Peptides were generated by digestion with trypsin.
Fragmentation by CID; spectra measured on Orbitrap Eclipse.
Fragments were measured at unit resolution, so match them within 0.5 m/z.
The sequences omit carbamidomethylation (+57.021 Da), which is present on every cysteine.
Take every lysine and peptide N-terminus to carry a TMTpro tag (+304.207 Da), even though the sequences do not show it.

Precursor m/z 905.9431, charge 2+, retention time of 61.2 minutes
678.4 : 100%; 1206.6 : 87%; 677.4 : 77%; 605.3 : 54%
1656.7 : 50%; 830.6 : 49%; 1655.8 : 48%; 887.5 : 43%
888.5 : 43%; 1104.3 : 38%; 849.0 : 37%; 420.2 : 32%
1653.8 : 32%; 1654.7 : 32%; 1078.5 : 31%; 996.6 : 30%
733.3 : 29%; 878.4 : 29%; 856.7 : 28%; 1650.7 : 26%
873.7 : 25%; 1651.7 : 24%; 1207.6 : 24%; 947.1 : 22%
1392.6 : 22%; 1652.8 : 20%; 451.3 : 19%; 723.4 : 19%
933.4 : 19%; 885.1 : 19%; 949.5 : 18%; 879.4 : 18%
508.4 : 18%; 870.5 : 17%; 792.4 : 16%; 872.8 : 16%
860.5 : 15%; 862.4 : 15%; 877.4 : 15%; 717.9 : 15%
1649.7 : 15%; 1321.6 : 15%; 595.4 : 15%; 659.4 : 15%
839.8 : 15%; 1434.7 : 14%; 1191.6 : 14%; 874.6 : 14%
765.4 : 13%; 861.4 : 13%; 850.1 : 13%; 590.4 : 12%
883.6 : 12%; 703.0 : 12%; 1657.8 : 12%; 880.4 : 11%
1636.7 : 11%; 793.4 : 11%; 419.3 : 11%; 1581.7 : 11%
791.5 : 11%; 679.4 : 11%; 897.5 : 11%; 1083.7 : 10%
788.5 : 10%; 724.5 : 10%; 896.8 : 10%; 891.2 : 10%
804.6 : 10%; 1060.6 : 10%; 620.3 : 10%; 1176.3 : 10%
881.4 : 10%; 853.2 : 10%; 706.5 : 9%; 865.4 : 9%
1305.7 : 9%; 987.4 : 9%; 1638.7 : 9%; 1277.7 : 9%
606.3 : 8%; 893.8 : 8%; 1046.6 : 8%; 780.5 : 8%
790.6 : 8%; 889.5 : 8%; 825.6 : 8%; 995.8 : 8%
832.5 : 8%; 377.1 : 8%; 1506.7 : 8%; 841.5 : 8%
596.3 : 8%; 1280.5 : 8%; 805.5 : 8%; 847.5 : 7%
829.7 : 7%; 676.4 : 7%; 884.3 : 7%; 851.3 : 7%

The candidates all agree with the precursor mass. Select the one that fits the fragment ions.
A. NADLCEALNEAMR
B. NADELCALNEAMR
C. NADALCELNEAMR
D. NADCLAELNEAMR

It is D, NADCLAELNEAMR.

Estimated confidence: 0.99
Ion assignments: y3 +AMR (377.1), y5 +NE (620.3), y6 +L (733.3), y7 +E (862.4), y8 +A (933.4), y9 +L (1046.6), y10 +C (1206.6), y11 +D (1321.6), y12 +A (1392.6), b1 +N (419.3), b3 +AD (605.3), b4 +C (765.4), b5 +L (878.4), b6 +A (949.5), b7 +E (1078.5), b8 +L (1191.6), b9 +N (1305.7), b10 +E (1434.7), b12 +AM (1636.7), b5-18 (860.5), parent-18^2+ (896.8), b3 13C (606.3), b5 13C (879.4), y10 13C (1207.6)